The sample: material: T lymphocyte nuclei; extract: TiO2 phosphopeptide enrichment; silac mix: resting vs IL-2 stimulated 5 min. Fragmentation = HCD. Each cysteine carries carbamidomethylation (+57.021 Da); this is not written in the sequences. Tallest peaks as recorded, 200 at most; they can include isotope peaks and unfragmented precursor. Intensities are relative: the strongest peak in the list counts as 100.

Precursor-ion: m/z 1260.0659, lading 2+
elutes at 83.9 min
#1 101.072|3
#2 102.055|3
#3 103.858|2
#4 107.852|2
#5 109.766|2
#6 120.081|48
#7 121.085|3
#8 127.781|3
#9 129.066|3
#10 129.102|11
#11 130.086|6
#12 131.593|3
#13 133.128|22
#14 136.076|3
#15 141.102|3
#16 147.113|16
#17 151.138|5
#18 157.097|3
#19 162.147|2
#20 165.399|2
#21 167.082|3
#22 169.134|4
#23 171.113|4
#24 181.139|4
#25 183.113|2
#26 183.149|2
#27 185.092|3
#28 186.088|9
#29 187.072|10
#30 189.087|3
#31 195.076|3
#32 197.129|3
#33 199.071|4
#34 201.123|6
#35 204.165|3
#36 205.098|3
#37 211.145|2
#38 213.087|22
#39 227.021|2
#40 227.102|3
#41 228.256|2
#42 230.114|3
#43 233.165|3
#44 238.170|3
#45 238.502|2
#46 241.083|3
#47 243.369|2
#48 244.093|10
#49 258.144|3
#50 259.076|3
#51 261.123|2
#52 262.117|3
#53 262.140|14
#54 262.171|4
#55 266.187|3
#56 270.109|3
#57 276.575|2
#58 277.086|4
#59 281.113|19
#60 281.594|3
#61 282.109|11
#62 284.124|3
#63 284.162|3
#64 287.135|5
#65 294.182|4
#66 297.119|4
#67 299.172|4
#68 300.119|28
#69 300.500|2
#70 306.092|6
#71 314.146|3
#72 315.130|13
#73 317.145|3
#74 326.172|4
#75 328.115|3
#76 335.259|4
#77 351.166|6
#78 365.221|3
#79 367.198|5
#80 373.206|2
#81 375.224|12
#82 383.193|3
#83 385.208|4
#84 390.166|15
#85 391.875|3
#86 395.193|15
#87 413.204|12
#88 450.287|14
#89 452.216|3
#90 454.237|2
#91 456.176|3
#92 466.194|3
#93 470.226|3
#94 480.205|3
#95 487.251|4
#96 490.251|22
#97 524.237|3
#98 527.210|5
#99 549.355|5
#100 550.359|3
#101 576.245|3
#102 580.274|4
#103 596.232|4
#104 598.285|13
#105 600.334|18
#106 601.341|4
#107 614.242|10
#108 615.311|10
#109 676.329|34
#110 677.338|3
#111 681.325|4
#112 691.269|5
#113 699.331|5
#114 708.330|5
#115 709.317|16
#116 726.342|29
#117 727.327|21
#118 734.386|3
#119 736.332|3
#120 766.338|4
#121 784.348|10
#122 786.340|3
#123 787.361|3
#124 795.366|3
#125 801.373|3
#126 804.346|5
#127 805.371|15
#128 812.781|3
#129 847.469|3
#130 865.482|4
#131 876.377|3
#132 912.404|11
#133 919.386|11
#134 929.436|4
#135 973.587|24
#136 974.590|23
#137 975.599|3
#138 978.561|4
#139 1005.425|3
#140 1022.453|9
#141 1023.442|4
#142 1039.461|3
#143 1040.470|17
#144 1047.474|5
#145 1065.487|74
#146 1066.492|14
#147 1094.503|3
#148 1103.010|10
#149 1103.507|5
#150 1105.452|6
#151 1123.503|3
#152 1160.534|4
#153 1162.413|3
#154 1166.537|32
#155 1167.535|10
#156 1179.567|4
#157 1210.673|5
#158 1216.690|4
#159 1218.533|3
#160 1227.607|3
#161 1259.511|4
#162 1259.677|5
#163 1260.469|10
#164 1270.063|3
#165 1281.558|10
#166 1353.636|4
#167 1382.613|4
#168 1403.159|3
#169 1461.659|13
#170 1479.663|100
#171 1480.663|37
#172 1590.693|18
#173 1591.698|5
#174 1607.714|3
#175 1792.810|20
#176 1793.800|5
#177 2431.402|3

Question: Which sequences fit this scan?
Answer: AGGEPDSLGQQPTDTPYEWDLDK (near certain, 99%)

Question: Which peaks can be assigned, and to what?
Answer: 101.07 a2, 102.06 immonium E, 129.07 b2, 129.10 y1-H2O, 130.09 y1-NH3, 136.08 immonium Y, 147.11 y1, 171.11 internal LG, 183.11 internal SL-H2O, 185.09 internal PD-CO, 186.09 b3, 187.07 internal GE, 201.12 internal SL, 213.09 internal PD, 227.10 internal EP, 244.09 internal GGE, 258.14 internal SLG, 261.12 internal PY, 262.14 y2, 282.11 internal PDS-H2O, 284.12 internal GEP, 287.14 a4, 297.12 b4-H2O, 299.17 internal LGQ, 300.12 internal PDS, 314.15 internal GQQ, 315.13 b4, 375.22 y3, 390.17 internal PYE, 413.20 internal PDSL, 470.23 internal PDSLG, 490.25 y4, 527.21 b6, 576.25 internal PYEW, 596.23 b7-H2O, 598.29 internal PDSLGQ, 614.24 b7, 676.33 y5, 677.34 y5 M+1, 691.27 internal PYEWD, 699.33 a8, 709.32 b8-H2O, 727.33 b8, 766.34 b9-H2O, 784.35 b9, 787.36 y6-H2O, 795.37 y13-H2O 2+, 805.37 y6, 912.40 b10, 1022.45 b11-H2O, 1023.44 b11-NH3, 1040.47 b11, 1047.47 y8-H2O, 1065.49 y8, 1066.49 y8 M+1, 1103.01 y19 2+, 1103.51 y19 2+ M+1, 1166.54 y9, 1167.54 y9 M+1, 1281.56 y10, 1382.61 y11, 1461.66 y12-H2O, 1479.66 y12, 1480.66 y12 M+1, 1590.69 y13-NH3, 1591.70 y13-NH3 M+1, 1607.71 y13, 1792.81 y15, 1793.80 y15 M+1